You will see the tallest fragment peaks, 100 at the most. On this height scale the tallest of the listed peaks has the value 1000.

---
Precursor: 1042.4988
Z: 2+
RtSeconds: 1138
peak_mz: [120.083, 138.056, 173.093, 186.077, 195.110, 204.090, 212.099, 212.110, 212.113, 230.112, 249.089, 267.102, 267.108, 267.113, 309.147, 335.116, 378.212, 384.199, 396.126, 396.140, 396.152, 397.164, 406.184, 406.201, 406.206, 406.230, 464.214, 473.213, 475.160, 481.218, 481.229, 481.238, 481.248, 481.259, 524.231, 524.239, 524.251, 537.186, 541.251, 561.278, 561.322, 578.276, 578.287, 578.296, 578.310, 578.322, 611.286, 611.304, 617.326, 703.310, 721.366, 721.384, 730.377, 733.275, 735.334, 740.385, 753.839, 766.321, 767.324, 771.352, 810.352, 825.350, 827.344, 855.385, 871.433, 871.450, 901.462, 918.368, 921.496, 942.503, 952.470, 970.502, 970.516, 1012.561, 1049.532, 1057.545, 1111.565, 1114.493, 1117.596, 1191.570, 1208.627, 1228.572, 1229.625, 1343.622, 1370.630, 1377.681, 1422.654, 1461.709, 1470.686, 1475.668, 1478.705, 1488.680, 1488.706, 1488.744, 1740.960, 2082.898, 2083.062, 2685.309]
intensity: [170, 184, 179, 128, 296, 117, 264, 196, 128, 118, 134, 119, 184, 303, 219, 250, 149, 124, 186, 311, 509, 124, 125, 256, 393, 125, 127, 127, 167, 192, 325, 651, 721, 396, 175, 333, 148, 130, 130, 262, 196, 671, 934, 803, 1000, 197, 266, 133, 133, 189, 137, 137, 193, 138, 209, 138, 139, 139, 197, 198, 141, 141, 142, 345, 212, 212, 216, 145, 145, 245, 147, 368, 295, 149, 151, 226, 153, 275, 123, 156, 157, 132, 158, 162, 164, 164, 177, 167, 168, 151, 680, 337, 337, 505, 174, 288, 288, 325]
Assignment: (ac)-SHEKSFLVSGDNYPPPNPG
Chance of being right: 99%
Modified residues: acetylation on the N-terminus | Elemental formula: C93H134N24O31 | Monoisotopic mass: 2082.9647 Da | Precursor mass error: +8.8 ppm | Taxon: Homo sapiens | Measured neutral mass: 2082.983 Da | Order not fixed by the main ion series: S1-H2, F6-L7, G10-D11, P16-N17, P18-G19
Identified fragments:
imm F	120.083
y2	173.093
b2-H2O	249.089
b2	267.108
y4	384.199
b3	396.152
internal PPPN	406.206
y5-NH3	464.214
y5	481.238
b4	524.251
y6-NH3	561.278
y6	578.296
b5	611.286
b13^2	753.839
y8	855.385
b7	871.433
a8	942.503
b8-H2O	952.470
b8	970.502
b9	1057.545
y11	1114.493
b11	1229.625
b12	1343.622
b13-H2O	1488.680

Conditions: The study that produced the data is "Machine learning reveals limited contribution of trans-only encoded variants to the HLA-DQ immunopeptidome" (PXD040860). Biological source: Homo sapiens. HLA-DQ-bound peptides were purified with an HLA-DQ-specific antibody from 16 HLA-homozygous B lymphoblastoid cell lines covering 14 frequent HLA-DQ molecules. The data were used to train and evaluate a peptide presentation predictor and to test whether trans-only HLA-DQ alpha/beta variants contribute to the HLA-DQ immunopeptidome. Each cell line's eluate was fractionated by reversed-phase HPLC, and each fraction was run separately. Sample details: run type: fraction series; strain: IHW09031; material: HLA-homozygous B lymphoblastoid cells; medium: RPMI with 15% fetal bovine serum and sodium pyruvate; extract: HLA-DQ-bound peptides (SPVL3 antibody affinity eluate); fraction: RP-HPLC fraction 20. These are peptides measured without any protease digest. Run on TripleTOF 5600.